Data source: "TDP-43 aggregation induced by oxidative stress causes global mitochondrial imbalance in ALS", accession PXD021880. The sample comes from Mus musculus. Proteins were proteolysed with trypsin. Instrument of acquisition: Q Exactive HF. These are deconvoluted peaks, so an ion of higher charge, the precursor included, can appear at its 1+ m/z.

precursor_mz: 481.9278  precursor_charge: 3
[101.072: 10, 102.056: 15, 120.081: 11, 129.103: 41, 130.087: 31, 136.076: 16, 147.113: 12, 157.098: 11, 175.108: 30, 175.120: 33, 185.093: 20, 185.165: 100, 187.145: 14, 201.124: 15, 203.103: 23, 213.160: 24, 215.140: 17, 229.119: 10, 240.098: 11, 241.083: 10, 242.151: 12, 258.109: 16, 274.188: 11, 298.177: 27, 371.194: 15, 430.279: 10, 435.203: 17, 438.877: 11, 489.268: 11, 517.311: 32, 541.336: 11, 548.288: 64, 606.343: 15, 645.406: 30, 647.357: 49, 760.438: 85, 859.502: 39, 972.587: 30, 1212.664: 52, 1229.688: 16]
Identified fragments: 102.056 is immonium E, 129.103 is y1-H2O, 130.087 is y1-NH3, 147.113 is y1, 489.268 is y4, 541.336 is b5
Peptide matches:
* KELGLEEGVDNLK	90%
Chemical formula: C62H106N16O23
Theoretical neutral mass: 1442.7617 Da
Cleavages seen: 3 of 12
Protein match: DnaJ homolog subfamily C member 9 (Dnajc9, Q91WN1)
Organism: Mus musculus
Precursor neutral mass: 1442.762 Da
Order taken from the database: K1-L5, E6-V9, D10-L12